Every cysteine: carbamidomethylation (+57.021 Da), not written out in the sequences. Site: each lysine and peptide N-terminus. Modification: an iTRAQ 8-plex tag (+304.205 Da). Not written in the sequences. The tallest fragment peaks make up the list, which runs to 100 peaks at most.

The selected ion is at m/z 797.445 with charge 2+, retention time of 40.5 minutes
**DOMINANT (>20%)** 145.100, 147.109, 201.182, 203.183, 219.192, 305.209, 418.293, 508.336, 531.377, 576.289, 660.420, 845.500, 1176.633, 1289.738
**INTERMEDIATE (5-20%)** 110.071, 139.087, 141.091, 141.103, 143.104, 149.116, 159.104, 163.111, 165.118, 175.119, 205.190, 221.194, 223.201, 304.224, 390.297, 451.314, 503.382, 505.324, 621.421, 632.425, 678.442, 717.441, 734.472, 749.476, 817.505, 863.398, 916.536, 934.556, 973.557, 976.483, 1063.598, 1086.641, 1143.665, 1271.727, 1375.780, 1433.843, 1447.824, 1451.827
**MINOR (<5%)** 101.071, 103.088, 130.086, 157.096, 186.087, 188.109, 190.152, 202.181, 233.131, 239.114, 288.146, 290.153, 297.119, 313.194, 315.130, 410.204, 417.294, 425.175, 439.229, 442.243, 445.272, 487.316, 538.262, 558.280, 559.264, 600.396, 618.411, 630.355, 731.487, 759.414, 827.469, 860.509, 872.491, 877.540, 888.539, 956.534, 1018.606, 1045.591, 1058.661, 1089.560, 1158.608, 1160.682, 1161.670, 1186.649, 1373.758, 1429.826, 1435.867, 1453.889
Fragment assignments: 175.12: y1, 439.23: y3, 576.29: y4, 863.40: y7, 976.48: y8, 1089.56: y9, 418.29: b1, 505.32: b2, 618.41: b3, 731.49: b4, 1018.61: b7, 558.28: y4-H2O, 559.26: y4-NH3, 487.32: b2-H2O, 600.40: b3-H2O, 390.30: a1, 425.18: internal-ATDH, 110.07: immonium H
Putative IDs:
1) LSIIATDHTYR (99%)
Mods: only the fixed ones; Elemental formula: C64[13C]7H116N19[15N]O21; Intensity explained: 22%; Bond coverage: 7 of 10; Measured neutral mass: 1592.875 Da
Further peaks fit a co-eluting peptide: LLEGQAGLGK, charge 2, m/z 797.49; its peaks: 451.31: y1, 508.34: y2, 531.38: b2, 621.42: y3, 660.42: b3, 678.44: y4, 717.44: b4, 749.48: y5, 845.50: b5, 877.54: y6, 916.54: b6, 934.56: y7, 973.56: b7, 1063.60: y8, 1086.64: b8, 1143.67: b9

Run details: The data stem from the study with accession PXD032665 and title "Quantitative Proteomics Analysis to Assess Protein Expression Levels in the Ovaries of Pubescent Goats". Sample origin: Capra hircus. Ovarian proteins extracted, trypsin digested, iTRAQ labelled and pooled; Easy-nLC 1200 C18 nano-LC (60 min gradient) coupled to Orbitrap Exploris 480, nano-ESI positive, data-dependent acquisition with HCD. Experimental condition: strain: Anhui white goat; material: ovary; itraq mix: prepubertal and pubertal ovaries. The proteins were cleaved with trypsin.